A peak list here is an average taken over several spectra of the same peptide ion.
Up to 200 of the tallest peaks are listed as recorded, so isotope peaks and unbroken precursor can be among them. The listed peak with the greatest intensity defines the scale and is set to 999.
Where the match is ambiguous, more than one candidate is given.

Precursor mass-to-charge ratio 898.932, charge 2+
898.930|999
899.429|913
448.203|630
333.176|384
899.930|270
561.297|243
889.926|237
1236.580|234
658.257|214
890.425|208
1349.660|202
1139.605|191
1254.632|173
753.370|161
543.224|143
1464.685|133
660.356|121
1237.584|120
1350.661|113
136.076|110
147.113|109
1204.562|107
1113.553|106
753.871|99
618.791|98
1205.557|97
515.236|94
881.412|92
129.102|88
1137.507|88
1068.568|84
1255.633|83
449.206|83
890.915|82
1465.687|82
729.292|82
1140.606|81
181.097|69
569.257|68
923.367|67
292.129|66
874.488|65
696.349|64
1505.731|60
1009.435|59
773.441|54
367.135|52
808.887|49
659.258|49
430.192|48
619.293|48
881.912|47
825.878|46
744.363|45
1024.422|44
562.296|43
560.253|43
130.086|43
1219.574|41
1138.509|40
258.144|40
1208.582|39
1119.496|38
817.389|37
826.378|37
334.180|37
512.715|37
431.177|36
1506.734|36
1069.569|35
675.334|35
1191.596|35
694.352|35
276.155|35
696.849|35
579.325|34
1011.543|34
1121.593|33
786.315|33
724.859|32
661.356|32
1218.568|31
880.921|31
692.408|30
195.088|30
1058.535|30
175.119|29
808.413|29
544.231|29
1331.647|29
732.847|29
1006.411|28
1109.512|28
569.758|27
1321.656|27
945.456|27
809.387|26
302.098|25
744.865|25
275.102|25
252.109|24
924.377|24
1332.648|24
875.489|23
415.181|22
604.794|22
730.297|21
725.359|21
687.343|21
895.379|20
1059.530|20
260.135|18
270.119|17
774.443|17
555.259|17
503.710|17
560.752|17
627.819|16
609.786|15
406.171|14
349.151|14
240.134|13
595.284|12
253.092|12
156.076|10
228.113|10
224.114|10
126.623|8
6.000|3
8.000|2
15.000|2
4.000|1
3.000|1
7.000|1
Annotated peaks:
898.930  prec²⁺
899.429  prec²⁺ isotope
448.203  y(4)
333.176  y(3)
899.930  prec²⁺ 2nd isotope
889.926  prec-H2O²⁺
1236.580  b(12)
658.257  b(6)
890.425  prec-H2O²⁺ isotope
1349.660  b(13)
1139.605  y(11)
1254.632  y(12)
753.370  y(15)²⁺
1464.685  b(14)
660.356  y(6)
1237.584  b(12) isotope
1350.661  b(13) isotope
136.076  immonium Y
147.113  y(1)
753.871  y(15)²⁺ isotope
618.791  b(12)²⁺
129.102  y(1)-H2O
1137.507  b(11)
1068.568  y(10)
1255.633  y(12) isotope
449.206  y(4) isotope
890.915  prec-H2O²⁺ 2nd isotope
1465.687  b(14) isotope
729.292  b(7)
1140.606  y(11) isotope
569.257  b(11)²⁺
923.367  b(9)
292.129  b(2)
874.488  y(8)
696.349  y(13)²⁺
1505.731  y(15)
773.441  y(7)
367.135  internal-GGHN[Deamidated]
808.887  y(16)-NH3²⁺
659.258  b(6) isotope
430.192  y(4)-H2O
619.293  b(12)²⁺ isotope
825.878  b(16)²⁺
744.363  y(15)-H2O²⁺
1024.422  b(10)
560.253  b(11)-H2O²⁺
130.086  y(1)-NH3
1219.574  b(12)-H2O isotope
1138.509  b(11) isotope
258.144  y(2)-H2O
1208.582  a(12)
1119.496  b(11)-H2O
826.378  b(16)²⁺ isotope
334.180  y(3) isotope
512.715  b(10)²⁺
431.177  y(4)-NH3
1506.734  y(15) isotope
1069.569  y(10) isotope
675.334  b(13)²⁺
276.155  y(2)
696.849  y(13)²⁺ isotope
1011.543  y(9)
1121.593  y(11)-H2O
786.315  b(8)
724.859  y(14)²⁺
661.356  y(6) isotope
1218.568  b(12)-H2O
195.088  internal-GH
1331.647  b(13)-H2O
732.847  b(14)²⁺
1006.411  b(10)-H2O
1109.512  a(11)
569.758  b(11)²⁺ isotope
1321.656  a(13)
809.387  y(16)-NH3²⁺ isotope
302.098  internal-N[Deamidated]GE
744.865  y(15)-H2O²⁺ isotope
275.102  b(2)-NH3
252.109  internal-GGH
924.377  b(9) isotope
1332.648  b(13)-H2O isotope
875.489  y(8) isotope
415.181  internal-IN[Deamidated]GE
730.297  b(7) isotope
725.359  y(14)²⁺ isotope
687.343  y(13)-H2O²⁺
895.379  a(9)
774.443  y(7) isotope
503.710  b(10)-H2O²⁺
560.752  b(11)-H2O²⁺ isotope
627.819  y(12)²⁺
609.786  b(12)-H2O²⁺
406.171  b(4)
349.151  b(3)
253.092  internal-HN[Deamidated]
Best hit: YQGGHN[Deamidated]AGHTLVIN[Deamidated]GEK
P(correct): 99%
Elemental formula: C77H117N23O27; Theoretical neutral mass: 1795.8489 Da; Explained intensity: 84%; Order taken from the database: Y1-Q2

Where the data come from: The specimen is from Escherichia coli. Acquired with HCD fragmentation.